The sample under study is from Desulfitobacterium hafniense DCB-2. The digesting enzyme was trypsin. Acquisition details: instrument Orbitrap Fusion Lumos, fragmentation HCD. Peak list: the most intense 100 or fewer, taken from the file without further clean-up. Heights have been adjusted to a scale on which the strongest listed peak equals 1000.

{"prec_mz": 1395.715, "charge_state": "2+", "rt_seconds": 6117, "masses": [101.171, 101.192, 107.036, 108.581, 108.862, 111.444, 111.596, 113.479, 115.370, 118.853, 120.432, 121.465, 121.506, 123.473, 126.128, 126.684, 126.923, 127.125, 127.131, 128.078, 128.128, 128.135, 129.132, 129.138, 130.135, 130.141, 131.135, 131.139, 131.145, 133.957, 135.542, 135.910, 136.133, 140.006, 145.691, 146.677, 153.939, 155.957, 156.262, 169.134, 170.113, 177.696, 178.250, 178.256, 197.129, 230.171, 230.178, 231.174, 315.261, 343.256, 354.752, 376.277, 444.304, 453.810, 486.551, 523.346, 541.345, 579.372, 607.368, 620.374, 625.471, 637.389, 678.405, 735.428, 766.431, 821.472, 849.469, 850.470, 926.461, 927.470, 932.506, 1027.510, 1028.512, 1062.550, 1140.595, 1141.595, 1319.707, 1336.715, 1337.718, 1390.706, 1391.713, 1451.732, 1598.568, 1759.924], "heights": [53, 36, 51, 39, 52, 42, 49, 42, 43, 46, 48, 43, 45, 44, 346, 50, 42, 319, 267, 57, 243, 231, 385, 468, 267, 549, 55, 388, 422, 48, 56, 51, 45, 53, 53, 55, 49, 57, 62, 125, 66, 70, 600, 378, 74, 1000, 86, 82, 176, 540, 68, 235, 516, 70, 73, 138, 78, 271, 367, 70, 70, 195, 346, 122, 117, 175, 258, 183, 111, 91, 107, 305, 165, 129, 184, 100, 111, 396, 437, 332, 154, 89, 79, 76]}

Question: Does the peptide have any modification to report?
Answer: Yes. On the peptide: a TMT 6/10/11-plex tag on the N-terminus, oxidation on M7, carbamidomethylation on C16 and a TMT 6/10/11-plex tag on K20.

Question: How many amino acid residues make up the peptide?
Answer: 20 amino acid residues.

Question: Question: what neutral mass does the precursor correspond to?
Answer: Neutral mass: 2789.415 Da; formula: (m/z − 1.00728) × 2.

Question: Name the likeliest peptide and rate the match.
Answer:
- [TMT6plex]-LTYAGNM[Oxidation]ETLDPVITC[Carbamidomethyl]ENFK[TMT6plex] [99%]

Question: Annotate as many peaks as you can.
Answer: {"376.277": "y1", "523.346": "y2", "637.389": "y3", "766.431": "y4", "926.461": "y5", "1027.510": "y6", "1140.595": "y7", "1336.715": "y9", "1451.732": "y10", "343.256": "b1", "444.304": "b2", "607.368": "b3", "678.405": "b4", "735.428": "b5", "849.469": "b6", "932.506": "b7-64", "1390.706": "b11-64", "315.261": "a1", "579.372": "a3", "821.472": "a6", "169.134": "internal-PV-28", "197.129": "internal-PV", "230.171": "cleaved tag", "126.128": "reporter ion", "127.125": "reporter ion", "127.131": "reporter ion", "128.128": "reporter ion", "128.135": "reporter ion", "129.132": "reporter ion", "129.138": "reporter ion", "130.135": "reporter ion", "130.141": "reporter ion", "131.135": "reporter ion", "131.139": "reporter ion", "131.145": "reporter ion", "231.174": "cleaved tag isotope", "850.470": "b6 isotope", "927.470": "y5 isotope", "1028.512": "y6 isotope", "1141.595": "y7 isotope", "1337.718": "y9 isotope", "1391.713": "b11-64 isotope"}

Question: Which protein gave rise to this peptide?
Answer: dTDP-glucose 4,6-dehydratase (Dhaf_4468, B8FVR9), residues 35 to 54.

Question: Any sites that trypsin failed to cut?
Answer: Zero missed sites.

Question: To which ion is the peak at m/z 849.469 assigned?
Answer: The peak at m/z 849.469 is assigned to b6, which represents the first 6 residues (LTYAGN), charge 1+.

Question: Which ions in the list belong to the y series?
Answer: y1, y2, y3, y4, y5, y6, y7, y9 and y10.